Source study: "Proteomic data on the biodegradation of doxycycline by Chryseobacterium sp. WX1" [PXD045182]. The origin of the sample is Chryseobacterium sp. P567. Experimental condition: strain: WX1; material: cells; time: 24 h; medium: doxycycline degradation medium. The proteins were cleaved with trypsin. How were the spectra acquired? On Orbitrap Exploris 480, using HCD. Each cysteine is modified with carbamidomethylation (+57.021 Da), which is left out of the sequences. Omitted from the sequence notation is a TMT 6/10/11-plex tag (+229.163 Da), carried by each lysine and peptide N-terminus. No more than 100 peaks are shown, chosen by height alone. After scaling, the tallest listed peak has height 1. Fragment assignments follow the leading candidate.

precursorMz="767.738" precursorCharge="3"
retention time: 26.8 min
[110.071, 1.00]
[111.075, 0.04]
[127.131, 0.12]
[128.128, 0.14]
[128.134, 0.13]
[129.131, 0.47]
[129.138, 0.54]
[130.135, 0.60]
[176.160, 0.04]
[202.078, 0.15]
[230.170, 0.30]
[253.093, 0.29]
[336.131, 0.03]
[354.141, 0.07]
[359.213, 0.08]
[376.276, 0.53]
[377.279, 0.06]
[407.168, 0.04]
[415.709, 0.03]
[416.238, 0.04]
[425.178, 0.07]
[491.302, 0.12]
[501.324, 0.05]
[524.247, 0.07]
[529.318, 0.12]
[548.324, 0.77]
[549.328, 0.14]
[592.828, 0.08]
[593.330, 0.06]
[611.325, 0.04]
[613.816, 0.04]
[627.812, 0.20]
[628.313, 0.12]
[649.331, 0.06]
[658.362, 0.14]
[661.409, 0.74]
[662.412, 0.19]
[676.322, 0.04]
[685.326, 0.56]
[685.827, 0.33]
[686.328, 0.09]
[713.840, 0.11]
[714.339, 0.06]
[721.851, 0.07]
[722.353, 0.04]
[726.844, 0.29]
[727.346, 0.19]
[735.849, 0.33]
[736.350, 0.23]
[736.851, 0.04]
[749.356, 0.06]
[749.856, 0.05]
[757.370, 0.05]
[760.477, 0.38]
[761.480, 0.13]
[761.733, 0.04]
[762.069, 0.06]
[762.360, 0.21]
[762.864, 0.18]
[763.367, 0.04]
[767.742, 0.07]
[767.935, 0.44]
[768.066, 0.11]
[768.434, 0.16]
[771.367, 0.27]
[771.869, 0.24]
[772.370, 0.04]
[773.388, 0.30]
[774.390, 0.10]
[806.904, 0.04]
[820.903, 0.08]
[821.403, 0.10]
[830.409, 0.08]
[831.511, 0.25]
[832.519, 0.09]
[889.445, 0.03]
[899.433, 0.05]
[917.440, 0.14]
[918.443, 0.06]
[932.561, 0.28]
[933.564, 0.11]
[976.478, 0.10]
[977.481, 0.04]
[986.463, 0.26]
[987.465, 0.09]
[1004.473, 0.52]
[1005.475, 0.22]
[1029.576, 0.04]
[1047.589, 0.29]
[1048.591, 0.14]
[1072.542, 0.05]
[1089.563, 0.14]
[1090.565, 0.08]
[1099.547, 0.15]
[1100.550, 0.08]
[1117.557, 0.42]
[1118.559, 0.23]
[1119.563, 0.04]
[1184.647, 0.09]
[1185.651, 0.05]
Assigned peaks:
y1 +K	376.276
y2 +D	491.302
y3 +G	548.324
y4 +I	661.409
y5 +V	760.477
y6 +A	831.511
y7 +T	932.561
y8 +D	1047.589
y9 +H	1184.647
y9++	592.828
b1 +E	359.213
b2 +G	416.238
b3 +I	529.318
b4 +E	658.362
b5 +N(+0.98)	773.388
b6 +G	830.409
b7 +S	917.440
b8 +S	1004.473
b9 +I	1117.557
b10++ +H	627.812
b11++ +D	685.326
b12++ +T	735.849
b13++ +A	771.367
b14++ +V	820.903
y8-H2O	1029.576
b7-H2O	899.433
b8-H2O	986.463
b9-H2O	1099.547
b11-H2O++	676.322
b12-H2O++	726.844
b13-H2O++	762.360
a3	501.324
a7	889.445
a8	976.478
a9	1089.563
precursor-H2O+++	761.733
precursor+++	767.742
internal HD	253.093
internal HDT-H2O	336.131
internal HDT	354.141
internal HDTA	425.178
imm(H)	110.071
cleaved tag	230.170
tag reporter	127.131
tag reporter	128.128
tag reporter	128.134
tag reporter	129.131
tag reporter	129.138
tag reporter	130.135
imm(H) M+1	111.075
y1 M+1	377.279
y3 M+1	549.328
y9++ M+1	593.330
b10++ M+1	628.313
y4 M+1	662.412
b11++ M+1	685.827
b11++ M+2	686.328
b12-H2O++ M+1	727.346
b12++ M+1	736.350
b12++ M+2	736.851
y5 M+1	761.480
precursor-H2O+++ M+1	762.069
b13-H2O++ M+1	762.864
b13-H2O++ M+2	763.367
b13++ M+1	771.869
b13++ M+2	772.370
b5 M+1	774.390
b14++ M+1	821.403
y6 M+1	832.519
b7 M+1	918.443
y7 M+1	933.564
a8 M+1	977.481
b8-H2O M+1	987.465
b8 M+1	1005.475
y8 M+1	1048.591
a9 M+1	1090.565
b9-H2O M+1	1100.550
b9 M+1	1118.559
b9 M+2	1119.563
y9 M+1	1185.651
Rank 1: EGIEN(+0.98)GSSIHDTAVIGDK
Probability: 0.99
Other contenders: none in contention
Formula: C92[13C]8H163N23[15N]2O36 | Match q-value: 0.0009 | From protein: UDP-3-O-acylglucosamine N-acyltransferase (lpxD, A0A0N0ZV52) | Position in protein: 99-116 | Measured neutral mass: 2300.192 Da